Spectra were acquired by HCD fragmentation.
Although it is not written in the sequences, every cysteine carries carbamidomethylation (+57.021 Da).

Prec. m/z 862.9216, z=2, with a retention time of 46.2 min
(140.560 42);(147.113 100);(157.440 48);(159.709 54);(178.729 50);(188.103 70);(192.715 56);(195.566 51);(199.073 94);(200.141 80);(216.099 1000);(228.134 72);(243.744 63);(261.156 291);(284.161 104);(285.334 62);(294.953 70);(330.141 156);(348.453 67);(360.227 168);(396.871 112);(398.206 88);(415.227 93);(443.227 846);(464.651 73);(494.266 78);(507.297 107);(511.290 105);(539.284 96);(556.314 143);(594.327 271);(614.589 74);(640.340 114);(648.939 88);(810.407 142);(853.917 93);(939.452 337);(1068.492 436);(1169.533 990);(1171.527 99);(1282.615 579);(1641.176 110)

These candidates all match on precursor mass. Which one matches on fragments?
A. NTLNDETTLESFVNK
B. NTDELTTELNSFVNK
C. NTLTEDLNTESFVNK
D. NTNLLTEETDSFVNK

D fits best. Matched b and y ion counts: 8 for A, 6 for B, 6 for C and 14 for D.

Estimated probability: 99%
Annotation:
147.113: y1
261.156: y2
360.227: y3
507.297: y4
594.327: y5
810.407: y7
939.452: y8
1068.492: y9
1169.533: y10
1282.615: y11
216.099: b2
330.141: b3
443.227: b4
556.314: b5
199.073: b2-NH3
539.284: b5-NH3
640.340: b6-NH3
188.103: a2
853.917: prec-H2O 2+
200.141: internal NL-CO
228.134: internal NL